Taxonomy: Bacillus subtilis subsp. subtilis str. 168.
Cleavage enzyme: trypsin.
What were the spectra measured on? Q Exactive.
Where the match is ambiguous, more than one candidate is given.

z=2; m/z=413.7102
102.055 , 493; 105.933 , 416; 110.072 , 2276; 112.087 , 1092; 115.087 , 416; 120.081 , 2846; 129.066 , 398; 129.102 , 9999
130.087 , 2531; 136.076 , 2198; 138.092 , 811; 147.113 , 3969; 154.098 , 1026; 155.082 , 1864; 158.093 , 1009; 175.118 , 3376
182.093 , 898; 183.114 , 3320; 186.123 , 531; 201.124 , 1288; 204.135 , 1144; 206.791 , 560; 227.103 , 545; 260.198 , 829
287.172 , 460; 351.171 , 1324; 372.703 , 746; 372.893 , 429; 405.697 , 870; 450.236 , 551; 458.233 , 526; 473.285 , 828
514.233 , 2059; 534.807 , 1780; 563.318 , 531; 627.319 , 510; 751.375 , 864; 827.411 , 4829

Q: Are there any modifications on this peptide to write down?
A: Yep: oxidation on M5.

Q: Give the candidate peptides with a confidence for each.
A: QALYM[Oxidation]GK
Confidence in the match: 0.99
Close rivals: -

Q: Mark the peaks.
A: {"129.102": "y1-H2O", "130.087": "y1-NH3", "136.076": "imm(Y)", "147.113": "y1", "182.093": "b2-H2O", "186.123": "y2-H2O", "204.135": "y2", "287.172": "y3-CH4SO", "351.171": "y3", "450.236": "y4-CH4SO", "514.233": "y4", "563.318": "y5-CH4SO", "627.319": "y5"}

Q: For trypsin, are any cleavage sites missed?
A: Zero missed sites.